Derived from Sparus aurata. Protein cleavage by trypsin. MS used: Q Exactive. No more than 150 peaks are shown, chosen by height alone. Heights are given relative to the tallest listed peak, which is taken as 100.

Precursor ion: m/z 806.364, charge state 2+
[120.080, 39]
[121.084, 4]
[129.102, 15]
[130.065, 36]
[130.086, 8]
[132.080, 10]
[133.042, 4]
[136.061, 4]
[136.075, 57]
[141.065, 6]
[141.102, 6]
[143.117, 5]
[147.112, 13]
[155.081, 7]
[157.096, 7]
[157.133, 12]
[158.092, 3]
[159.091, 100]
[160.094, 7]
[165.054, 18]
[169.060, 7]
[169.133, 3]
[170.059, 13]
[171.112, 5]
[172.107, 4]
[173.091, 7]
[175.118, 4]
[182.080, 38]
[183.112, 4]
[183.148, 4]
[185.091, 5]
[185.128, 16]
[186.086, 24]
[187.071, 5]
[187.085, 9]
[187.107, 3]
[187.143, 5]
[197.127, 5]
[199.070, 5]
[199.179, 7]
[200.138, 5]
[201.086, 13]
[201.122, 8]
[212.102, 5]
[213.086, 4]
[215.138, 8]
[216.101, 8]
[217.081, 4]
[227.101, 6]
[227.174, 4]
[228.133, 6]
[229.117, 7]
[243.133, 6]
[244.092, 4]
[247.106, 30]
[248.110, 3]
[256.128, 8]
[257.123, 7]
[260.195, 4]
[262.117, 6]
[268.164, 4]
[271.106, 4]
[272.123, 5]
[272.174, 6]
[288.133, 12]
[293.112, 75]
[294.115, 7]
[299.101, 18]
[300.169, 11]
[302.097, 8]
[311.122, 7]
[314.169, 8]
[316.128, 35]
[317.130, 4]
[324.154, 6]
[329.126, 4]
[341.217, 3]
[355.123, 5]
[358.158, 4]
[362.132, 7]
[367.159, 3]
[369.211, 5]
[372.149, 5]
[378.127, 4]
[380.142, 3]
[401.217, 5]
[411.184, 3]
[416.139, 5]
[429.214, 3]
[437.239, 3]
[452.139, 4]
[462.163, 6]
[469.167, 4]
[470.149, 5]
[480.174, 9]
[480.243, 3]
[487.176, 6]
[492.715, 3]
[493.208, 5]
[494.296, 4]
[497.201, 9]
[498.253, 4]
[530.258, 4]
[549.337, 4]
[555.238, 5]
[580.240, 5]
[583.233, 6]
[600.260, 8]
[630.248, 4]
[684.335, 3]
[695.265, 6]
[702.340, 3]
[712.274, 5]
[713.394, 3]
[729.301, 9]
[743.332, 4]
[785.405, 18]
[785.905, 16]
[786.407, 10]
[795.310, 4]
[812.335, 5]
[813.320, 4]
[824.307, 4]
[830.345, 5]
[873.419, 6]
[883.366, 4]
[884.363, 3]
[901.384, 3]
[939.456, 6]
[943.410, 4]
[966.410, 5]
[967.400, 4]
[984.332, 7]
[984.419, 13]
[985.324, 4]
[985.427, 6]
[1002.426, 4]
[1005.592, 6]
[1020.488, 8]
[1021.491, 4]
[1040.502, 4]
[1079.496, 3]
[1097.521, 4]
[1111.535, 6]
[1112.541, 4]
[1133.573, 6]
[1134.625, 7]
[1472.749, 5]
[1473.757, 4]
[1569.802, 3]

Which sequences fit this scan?
ANADDLETATLWEY - 99%

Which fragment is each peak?
159.091 (immonium W); 293.112 (y2-H2O); 136.075 (immonium Y); 182.080 (y1); 186.086 (b2); 984.419 (b10-H2O); 729.301 (b7); 497.201 (y3); 600.260 (b6); 302.097 (internal ADD); 294.115 (y2-H2O isotope); 257.123 (b3); 169.060 (b2-NH3); 311.122 (y2); 160.094 (immonium W isotope); 583.233 (b6-NH3); 487.176 (b5); 985.427 (b10-H2O isotope); 830.345 (b8); 401.217 (internal TLW); 372.149 (b4); 470.149 (b5-NH3); 416.139 (internal NADD); 812.335 (b8-H2O); 355.123 (b4-NH3); 712.274 (b7-NH3); 530.258 (internal TLWE); 1002.426 (b10); 358.158 (internal DLE); 469.167 (b5-H2O); 813.320 (b8-NH3); 901.384 (b9); 158.092 (a2); 429.214 (internal LWE)

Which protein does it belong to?
Fascin (FSCN1, A0A671WDE7), residues 484 to 497.

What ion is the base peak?
The peak at m/z 159.091 belongs to immonium W, i.e. the immonium ion of tryptophan.

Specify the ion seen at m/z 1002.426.
Peak m/z 1002.426 -> b10: the first 10 residues (ANADDLETAT), charge 1+.

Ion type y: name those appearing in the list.
y1, y2 and y3.